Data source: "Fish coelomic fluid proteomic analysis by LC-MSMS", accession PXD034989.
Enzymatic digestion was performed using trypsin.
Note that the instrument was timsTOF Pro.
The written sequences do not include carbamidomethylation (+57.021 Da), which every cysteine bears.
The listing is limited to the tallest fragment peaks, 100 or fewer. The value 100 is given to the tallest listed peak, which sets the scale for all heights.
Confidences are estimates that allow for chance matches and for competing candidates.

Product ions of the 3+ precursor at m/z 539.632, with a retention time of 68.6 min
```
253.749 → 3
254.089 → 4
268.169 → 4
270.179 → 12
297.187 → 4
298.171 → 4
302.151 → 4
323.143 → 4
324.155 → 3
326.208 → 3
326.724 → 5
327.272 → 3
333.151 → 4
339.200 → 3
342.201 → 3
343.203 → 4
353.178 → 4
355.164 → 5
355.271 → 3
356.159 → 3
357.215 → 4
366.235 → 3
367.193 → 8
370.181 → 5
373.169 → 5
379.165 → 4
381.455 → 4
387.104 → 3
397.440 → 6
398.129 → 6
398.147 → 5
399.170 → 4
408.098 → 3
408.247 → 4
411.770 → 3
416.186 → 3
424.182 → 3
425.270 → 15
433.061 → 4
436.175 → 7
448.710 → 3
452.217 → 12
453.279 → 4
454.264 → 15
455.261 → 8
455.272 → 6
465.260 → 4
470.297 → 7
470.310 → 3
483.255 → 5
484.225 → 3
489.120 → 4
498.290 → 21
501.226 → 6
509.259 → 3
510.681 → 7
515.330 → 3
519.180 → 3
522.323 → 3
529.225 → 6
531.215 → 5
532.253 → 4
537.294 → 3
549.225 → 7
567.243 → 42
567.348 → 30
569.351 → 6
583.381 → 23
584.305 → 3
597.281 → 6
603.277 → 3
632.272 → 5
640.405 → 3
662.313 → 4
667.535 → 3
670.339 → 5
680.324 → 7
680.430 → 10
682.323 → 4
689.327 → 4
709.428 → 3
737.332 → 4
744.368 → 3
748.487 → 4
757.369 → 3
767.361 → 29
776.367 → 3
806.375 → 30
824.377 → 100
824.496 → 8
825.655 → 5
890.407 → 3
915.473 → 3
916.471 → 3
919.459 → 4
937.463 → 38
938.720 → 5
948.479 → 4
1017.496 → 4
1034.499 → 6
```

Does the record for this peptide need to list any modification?
None to report.

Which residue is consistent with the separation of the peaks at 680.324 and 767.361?
Difference 87.037, in line with serine (S) (residue mass 87.032).

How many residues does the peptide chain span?
Its length is 15 residues.

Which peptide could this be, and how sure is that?
#1 IKDLLPLGSIDSSMK (0.99)

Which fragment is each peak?
824.377 (y8+); 567.243 (y5+); 937.463 (y9+); 806.375 (y8-H2O+); 767.361 (y7+); 583.381 (b5+); 452.217 (y4+); 680.430 (b6+); 549.225 (y5-H2O+); 470.297 (b4+); 680.324 (y6+); 1034.499 (y10+); 373.169 (int GSID); 453.279 (b4-NH3+); 662.313 (y6-H2O+); 919.459 (y9-H2O+); 1017.496 (y10-NH3+); 357.215 (b3+); 339.200 (b3-H2O+); 509.259 (y10-NH3++); 342.201 (int DLL)

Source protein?
Serpin domain-containing protein (A0A8C2CTU4, Cyprinus carpio), residues 151 to 165.

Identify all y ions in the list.
y4, y5, y6, y7, y8, y9 and y10.

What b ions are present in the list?
b3, b4, b5 and b6.

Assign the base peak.
The m/z 824.377 peak is y8+, meaning the last 8 residues (GSIDSSMK), charge 1+.